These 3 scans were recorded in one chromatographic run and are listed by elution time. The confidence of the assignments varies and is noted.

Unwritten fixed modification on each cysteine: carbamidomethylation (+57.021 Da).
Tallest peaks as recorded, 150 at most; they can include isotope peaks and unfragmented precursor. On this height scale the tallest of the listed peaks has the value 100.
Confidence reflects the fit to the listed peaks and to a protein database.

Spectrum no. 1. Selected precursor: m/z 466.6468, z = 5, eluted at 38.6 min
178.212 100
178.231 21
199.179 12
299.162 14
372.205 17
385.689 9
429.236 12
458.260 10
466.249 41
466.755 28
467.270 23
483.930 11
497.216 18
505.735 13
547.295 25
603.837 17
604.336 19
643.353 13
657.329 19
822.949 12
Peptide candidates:
#1 KDLHDANTDLIGRHPK[+114.0429]QEK (confidence 0.45)
#2 KDLHDANTDLIGRHPKQEK[+114.0429] (confidence 0.10)
Observed mass: 2328.198 Da
Explained peaks, assuming the first:
| m/z | ion |
|---|---|
| 547.295 | y8²⁺ |
| 604.336 | y9²⁺ M+1 |
| 497.216 | b9-NH3²⁺ |
| 603.837 | y9²⁺ |
| 372.205 | y5²⁺ |
| 505.735 | b9²⁺ |

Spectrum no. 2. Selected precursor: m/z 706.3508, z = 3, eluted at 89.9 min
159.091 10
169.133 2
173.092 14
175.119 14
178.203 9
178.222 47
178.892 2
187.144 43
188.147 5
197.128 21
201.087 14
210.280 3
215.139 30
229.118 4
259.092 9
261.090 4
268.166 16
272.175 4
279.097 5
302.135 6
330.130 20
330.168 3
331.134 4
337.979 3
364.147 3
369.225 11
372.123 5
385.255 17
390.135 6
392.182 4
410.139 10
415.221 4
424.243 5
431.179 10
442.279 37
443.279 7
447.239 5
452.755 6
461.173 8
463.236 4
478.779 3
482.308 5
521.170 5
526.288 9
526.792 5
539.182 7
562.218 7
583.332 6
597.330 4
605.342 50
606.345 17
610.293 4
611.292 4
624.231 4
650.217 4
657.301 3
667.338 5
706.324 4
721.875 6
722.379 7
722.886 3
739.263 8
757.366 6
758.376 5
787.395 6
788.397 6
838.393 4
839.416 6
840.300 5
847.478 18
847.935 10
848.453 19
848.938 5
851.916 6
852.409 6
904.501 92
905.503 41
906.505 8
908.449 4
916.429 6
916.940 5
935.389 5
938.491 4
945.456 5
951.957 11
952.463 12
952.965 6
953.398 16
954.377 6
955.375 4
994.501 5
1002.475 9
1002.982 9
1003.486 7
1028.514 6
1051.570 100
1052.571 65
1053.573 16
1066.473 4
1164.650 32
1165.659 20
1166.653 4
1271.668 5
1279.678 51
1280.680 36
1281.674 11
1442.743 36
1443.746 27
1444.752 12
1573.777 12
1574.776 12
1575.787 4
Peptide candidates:
#1 ITAEEMYDIFGK[+114.0429]YGPIR (confidence 0.99)
Calculated mass: 2116.0299 Da | Matched intensity: 80% | Backbone bonds with an ion: 15 of 16 | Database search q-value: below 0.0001 | Protein: Splicing factor 3B subunit 6 (SF3B6, Q9Y3B4) | Observed mass: 2116.031 Da | Residues whose order the peaks leave open: P15-I16
Explained peaks:
| m/z | ion |
|---|---|
| 1051.570 | y8 |
| 904.501 | y7 |
| 1052.571 | y8 M+1 |
| 1279.678 | y10 |
| 605.342 | y5 |
| 187.144 | a2 |
| 905.503 | y7 M+1 |
| 442.279 | y4 |
| 1280.680 | y10 M+1 |
| 1442.743 | y11 |
| 1164.650 | y9 |
| 215.139 | b2 |
| 1443.746 | y11 M+1 |
| 197.128 | b2-H2O |
| 1165.659 | y9 M+1 |
| 330.130 | int(AEE) |
| 847.478 | y6 |
| 385.255 | y3 |
| 606.345 | y5 M+1 |
| 1053.573 | y8 M+2 |
| 268.166 | b3-H2O |
| 953.398 | b8 |
| 201.087 | int(AE) |
| 175.119 | y1 |
| 173.092 | int(TA) |
| 1573.777 | y12 |
| 1444.752 | y11 M+2 |
| 952.463 | y15²⁺ M+1 |
| 1574.776 | y12 M+1 |
| 951.957 | y15²⁺ |
| 1281.674 | y10 M+2 |
| 410.139 | int(MYD) |
| 431.179 | int(TAEE) |
| 526.288 | y8²⁺ |
| 1002.982 | y16²⁺ M+1 |
| 259.092 | int(EE) |
| 1002.475 | y16²⁺ |
| 906.505 | y7 M+2 |
| 461.173 | int(AEEM) |
| 443.279 | y4 M+1 |
| 539.182 | int(EMYD) |
| 1003.486 | y16²⁺ M+2 |
| 722.379 | y11²⁺ M+1 |
| 952.965 | y15²⁺ M+2 |
| 851.916 | y13²⁺ |
| 452.755 | y7²⁺ |
| 721.875 | y11²⁺ |
| 787.395 | y12²⁺ |
| 302.135 | int(TAE) |
| 390.135 | int(EEM) |
| 916.429 | y14²⁺ |
| 372.123 | int(EEM-H2O) |
| 188.147 | a2 M+1 |
| 424.243 | y6²⁺ |
| 935.389 | b8-H2O |
| 279.097 | int(YD) |
| 526.792 | y8²⁺ M+1 |
| 1166.653 | y9 M+2 |
| 392.182 | int(YDI) |
| 1066.473 | b9 |
| 838.393 | b13²⁺ |
| 1575.787 | y12 M+2 |
| 415.221 | b4 |
| 229.118 | int(DI) |
| 611.292 | y14³⁺ |
| 261.090 | int(EM) |
| 331.134 | int(AEE) M+1 |
| 722.886 | y11²⁺ M+2 |

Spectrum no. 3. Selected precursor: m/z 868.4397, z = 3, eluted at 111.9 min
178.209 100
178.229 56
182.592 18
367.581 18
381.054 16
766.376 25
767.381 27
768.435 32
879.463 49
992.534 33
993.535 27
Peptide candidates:
#1 [-17.0265]-QVEK[+114.0429]ANEAMAIDTLLISDELFR (confidence 0.60)
Observed mass: 2602.297 Da
Explained peaks:
| m/z | ion |
|---|---|
| 879.463 | y7 |
| 992.534 | y8 |
| 767.381 | b6 |
| 993.535 | y8 M+1 |
| 766.376 | y6 |

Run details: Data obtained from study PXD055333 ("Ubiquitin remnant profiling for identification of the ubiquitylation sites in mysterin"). The sample material stems from Homo sapiens. Conditions of this sample: strain: HEK293T; material: cells; genotype: mysterin wild type overexpression; extract: K-ε-GG ubiquitin remnant peptide enrichment. The proteins were cleaved with trypsin. Run on Orbitrap Fusion Lumos, fragmented with HCD.